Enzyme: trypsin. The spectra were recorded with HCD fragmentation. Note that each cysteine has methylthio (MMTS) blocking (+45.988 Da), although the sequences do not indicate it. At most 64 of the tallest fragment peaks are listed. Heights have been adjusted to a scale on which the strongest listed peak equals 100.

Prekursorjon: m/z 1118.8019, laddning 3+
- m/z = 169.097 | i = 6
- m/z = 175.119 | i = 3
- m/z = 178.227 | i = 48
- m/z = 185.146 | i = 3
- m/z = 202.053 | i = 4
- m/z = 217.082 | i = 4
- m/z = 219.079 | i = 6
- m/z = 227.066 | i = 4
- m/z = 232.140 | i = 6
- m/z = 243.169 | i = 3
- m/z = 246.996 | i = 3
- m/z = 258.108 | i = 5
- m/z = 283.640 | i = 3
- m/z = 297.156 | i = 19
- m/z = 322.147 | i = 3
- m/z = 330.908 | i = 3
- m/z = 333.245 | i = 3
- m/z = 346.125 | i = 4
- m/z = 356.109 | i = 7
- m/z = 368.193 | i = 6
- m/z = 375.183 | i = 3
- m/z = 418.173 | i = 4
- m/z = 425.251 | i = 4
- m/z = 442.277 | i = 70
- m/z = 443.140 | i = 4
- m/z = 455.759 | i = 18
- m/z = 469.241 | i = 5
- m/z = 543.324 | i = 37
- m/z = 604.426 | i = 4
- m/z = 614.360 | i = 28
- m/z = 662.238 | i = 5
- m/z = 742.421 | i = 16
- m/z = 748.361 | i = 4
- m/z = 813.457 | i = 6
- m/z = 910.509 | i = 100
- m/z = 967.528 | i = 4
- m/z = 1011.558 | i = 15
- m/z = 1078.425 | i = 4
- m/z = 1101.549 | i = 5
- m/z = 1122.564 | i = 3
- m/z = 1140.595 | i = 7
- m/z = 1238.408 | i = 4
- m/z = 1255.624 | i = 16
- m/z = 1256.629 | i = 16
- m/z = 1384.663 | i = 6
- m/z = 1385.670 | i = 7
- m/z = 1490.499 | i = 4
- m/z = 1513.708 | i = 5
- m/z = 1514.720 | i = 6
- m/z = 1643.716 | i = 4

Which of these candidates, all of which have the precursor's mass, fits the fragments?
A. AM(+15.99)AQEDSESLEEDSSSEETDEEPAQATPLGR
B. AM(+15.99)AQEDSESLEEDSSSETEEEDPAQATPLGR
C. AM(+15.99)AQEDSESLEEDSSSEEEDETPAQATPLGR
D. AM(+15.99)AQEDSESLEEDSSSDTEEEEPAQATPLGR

(C)
b and y ions matched: 15 for A, 14 for B, 18 for C and 13 for D.

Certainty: 99%
Annotated peaks: 169.10: int PA | 175.12: y1 | 217.08: int SE | 219.08: b2 | 232.14: y2 | 258.11: int QE | 297.16: int PAQ | 346.13: int SEE | 368.19: int PAQA | 418.17: b4 | 425.25: y4-NH3 | 442.28: y4 | 455.76: y9²⁺ | 469.24: int PAQAT | 543.32: y5 | 614.36: y6 | 662.24: b6 | 742.42: y7 | 748.36: y14-H2O²⁺ | 813.46: y8 | 910.51: y9 | 1011.56: y10 | 1078.43: b10 | 1140.60: y11 | 1255.62: y12 | 1256.63: y12 iso1 | 1384.66: y13 | 1385.67: y13 iso1 | 1513.71: y14 | 1514.72: y14 iso1